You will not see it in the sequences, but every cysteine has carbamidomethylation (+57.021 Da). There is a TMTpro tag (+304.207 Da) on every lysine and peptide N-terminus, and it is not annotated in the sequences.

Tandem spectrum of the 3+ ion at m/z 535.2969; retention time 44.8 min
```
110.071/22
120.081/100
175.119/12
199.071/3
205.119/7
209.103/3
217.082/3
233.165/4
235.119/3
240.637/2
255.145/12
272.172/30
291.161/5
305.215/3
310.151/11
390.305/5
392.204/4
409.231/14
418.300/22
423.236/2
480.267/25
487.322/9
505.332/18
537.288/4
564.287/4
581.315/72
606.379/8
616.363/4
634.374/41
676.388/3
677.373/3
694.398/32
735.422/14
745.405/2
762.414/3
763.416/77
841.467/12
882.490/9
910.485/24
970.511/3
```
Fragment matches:
- 120.081: immonium F
- 763.416: b4
- 581.315: y5
- 634.374: b3
- 694.398: y6
- 272.172: y2
- 480.267: y4
- 910.485: b5
- 110.071: immonium H
- 418.300: b1
- 505.332: b2
- 735.422: a4
- 409.231: y3
- 841.467: y7
- 175.119: y1
- 255.145: y2-NH3
- 310.151: internal-TAH
- 882.490: a5
- 487.322: b2-H2O
- 606.379: a3
- 205.119: y3++
- 390.305: a1
- 291.161: y5++
- 616.363: b3-H2O
- 564.287: y5-NH3
- 392.204: y3-NH3
- 676.388: y6-H2O
- 209.103: internal-AH
- 305.215: intact tag
- 970.511: y8
- 217.082: internal-SE
- 199.071: internal-SE-H2O
- 677.373: y6-NH3
- 235.119: internal-HP
- 240.637: y4++
- 423.236: internal-LTAH
- 745.405: b4-H2O
ID: LSEEFLTAHPR
Certainty: 0.99
Modifications: only the fixed ones; Molecular formula: C66[13C]7H115N17[15N]2O21; Theoretical neutral mass: 1602.8690 Da; Precursor mass error: -0.1 ppm; Organism: Homo sapiens

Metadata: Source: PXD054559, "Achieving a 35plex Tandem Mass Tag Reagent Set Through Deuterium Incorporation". In terms of species, the sample is from Homo sapiens. Experimental condition: material: cells. Proteolysis: trypsin. Note that fragmentation was by HCD.